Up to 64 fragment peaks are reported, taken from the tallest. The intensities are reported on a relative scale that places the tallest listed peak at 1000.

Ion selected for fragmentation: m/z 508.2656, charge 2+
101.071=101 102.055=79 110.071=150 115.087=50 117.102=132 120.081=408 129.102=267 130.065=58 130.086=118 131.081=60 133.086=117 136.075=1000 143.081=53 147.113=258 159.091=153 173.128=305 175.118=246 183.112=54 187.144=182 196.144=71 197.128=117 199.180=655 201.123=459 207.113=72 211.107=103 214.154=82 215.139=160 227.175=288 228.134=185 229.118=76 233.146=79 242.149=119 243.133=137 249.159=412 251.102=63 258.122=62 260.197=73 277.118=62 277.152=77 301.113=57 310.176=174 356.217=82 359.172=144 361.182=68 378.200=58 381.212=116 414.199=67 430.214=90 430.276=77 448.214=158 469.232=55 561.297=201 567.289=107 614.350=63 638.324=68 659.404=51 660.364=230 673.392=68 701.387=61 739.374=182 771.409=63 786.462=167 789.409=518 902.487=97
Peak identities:
  147.113 y_1 +K
  310.176 y_2 +Y
  381.212 y_3 +A
  567.289 y_4 +W
  638.324 y_5 +A
  739.374 y_6 +T
  277.152 b_2 +LY
  378.200 b_3 +T
  129.102 y_1-H2O
  130.086 y_1-NH3
  361.182 y_6-H2O²⁺
  249.159 a_2
  359.172 internal TAW
  136.075 immonium Y
  159.091 immonium W
Best hit: LYTAWAYK
Match confidence: 0.99
Modifications: none
Chemical formula: C51H70N10O12
Theoretical neutral mass: 1014.5175 Da
Error: -0.8 ppm
Intensity explained: 31%
Backbone bonds with an ion: 6 of 7
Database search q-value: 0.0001
Taxon: Drosophila melanogaster

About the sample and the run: Derived from Drosophila melanogaster. Digestion was done with trypsin. Mass spectrometer Q Exactive, fragmentation HCD.